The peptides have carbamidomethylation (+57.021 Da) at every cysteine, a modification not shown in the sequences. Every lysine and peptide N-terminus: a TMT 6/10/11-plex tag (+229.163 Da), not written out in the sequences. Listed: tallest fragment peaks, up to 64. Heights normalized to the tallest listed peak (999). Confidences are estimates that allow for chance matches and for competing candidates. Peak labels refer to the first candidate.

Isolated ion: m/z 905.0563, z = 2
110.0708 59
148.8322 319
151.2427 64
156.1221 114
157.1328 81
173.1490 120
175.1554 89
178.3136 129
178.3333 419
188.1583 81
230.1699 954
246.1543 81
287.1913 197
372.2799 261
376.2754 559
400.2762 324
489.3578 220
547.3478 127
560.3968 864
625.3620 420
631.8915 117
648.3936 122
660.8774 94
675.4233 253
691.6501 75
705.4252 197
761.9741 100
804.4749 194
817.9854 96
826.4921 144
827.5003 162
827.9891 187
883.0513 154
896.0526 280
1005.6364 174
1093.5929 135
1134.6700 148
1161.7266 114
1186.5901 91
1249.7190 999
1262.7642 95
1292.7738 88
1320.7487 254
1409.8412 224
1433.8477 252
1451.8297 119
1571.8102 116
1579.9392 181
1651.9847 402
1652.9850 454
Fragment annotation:
376.2754 y1 +K
489.3578 y2 +L
560.3968 y3 +A
675.4233 y4 +D
804.4749 y5 +E
1161.7266 y6 +K
1262.7642 y7 +T
631.8915 y7 2+
1409.8412 y8 +F
705.4252 y8 2+
761.9741 y9 2+ +I
287.1913 b1 +G
400.2762 b2 +I
547.3478 b3 +F
648.3936 b4 +T
1005.6364 b5 +K
1134.6700 b6 +E
1249.7190 b7 +D
625.3620 b7 2+
1320.7487 b8 +A
660.8774 b8 2+
1433.8477 b9 +L
372.2799 a2
896.0526 precursor-H2O 2+
230.1699 tag ion
Proposed sequence: GIFTKEDALK
Certainty: 99%
Modified residues: only the fixed ones | Elemental formula: C75[13C]12H144N15[15N]3O22 | Precursor error: -2.0 ppm | Intensity explained: 66% | Cleavages seen: 9 of 9 | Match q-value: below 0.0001 | Observed mass: 1808.098 Da

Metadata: Organism(s): Homo sapiens. Experimental condition: material: cultured cells. Proteolysis was carried out with trypsin. Note that the data were acquired on Orbitrap Fusion Lumos with HCD fragmentation.